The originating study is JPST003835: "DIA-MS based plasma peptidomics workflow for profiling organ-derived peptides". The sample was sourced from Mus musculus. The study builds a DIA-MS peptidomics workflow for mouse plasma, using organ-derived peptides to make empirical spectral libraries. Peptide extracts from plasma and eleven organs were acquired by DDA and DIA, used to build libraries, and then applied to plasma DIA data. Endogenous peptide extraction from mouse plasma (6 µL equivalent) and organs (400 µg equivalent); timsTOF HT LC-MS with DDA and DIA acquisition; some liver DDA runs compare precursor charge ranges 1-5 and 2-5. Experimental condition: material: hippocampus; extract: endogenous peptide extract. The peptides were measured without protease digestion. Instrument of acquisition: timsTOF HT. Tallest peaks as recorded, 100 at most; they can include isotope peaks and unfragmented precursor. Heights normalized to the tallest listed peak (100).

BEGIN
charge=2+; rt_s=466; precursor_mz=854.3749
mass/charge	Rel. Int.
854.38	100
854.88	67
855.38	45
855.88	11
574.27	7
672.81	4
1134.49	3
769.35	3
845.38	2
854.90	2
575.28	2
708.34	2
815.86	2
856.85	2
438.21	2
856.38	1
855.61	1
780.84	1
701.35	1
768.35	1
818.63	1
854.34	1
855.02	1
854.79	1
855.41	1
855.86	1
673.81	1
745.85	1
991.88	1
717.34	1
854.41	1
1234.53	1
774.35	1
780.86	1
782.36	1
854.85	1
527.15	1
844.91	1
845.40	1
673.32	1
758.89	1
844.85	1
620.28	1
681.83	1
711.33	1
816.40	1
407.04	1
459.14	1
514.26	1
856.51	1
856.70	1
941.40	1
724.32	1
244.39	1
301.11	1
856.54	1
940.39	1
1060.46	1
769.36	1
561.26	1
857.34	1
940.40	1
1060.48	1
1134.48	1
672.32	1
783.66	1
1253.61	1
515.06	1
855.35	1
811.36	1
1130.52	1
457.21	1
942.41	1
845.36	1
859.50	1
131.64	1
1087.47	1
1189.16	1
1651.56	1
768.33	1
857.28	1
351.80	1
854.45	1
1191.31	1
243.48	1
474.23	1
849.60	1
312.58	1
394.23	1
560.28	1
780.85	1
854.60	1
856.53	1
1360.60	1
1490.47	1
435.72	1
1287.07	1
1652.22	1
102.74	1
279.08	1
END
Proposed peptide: SGSNKSSYEGHPLSEE
Match confidence: 99%
Close rivals: none in contention
Theoretical neutral mass: 1706.7384 Da; Error: -1.8 ppm; Matched intensity: 40%; Bonds covered: 10 of 15; From protein: Secretogranin-1 (Chgb, P16014); Residues whose order the peaks leave open: S1-G2, S3-K5, P12-L13, S14-E15
Peak identities: 457.21 = b5-NH3, 474.23 = b5, 561.26 = b6, 574.27 = y5, 672.81 = b13++, 673.32 = b13++ M+1, 673.81 = b13++ M+2, 711.33 = y6, 768.35 = y7, 769.36 = y7 M+1, 780.85 = b15++, 782.36 = y14++, 811.36 = b8, 845.38 = precursor-H2O++, 854.38 = precursor++, 940.40 = b9, 941.40 = b9 M+1, 942.41 = b9 M+2, 1060.46 = y9, 1134.48 = b11, 1234.53 = y11